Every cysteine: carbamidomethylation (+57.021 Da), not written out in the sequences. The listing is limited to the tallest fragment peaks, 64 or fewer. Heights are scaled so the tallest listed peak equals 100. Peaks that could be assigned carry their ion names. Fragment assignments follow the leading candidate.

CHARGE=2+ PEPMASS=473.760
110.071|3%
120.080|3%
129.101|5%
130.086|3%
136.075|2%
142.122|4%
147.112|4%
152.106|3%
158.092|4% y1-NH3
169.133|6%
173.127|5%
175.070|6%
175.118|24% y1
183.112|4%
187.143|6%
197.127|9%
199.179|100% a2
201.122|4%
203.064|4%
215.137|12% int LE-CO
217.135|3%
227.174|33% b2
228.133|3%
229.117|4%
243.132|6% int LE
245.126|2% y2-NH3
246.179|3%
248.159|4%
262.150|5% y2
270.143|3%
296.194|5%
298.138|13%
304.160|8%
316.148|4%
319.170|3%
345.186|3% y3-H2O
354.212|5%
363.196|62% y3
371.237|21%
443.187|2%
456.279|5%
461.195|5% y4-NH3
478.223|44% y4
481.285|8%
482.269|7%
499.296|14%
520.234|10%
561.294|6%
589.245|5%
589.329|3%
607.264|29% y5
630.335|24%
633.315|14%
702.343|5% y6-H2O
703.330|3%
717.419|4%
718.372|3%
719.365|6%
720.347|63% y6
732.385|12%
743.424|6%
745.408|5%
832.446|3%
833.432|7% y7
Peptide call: LILEN[+0.9840]TSR, probability 99%
Chemical formula: C40H71N11O15
Theoretical neutral mass: 945.5131 Da
Share of listed intensity explained: 58%
Bonds covered: 7 of 7
Protein's organism: Homo sapiens

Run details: organism=Homo sapiens. Digest: trypsin. These are HCD spectra.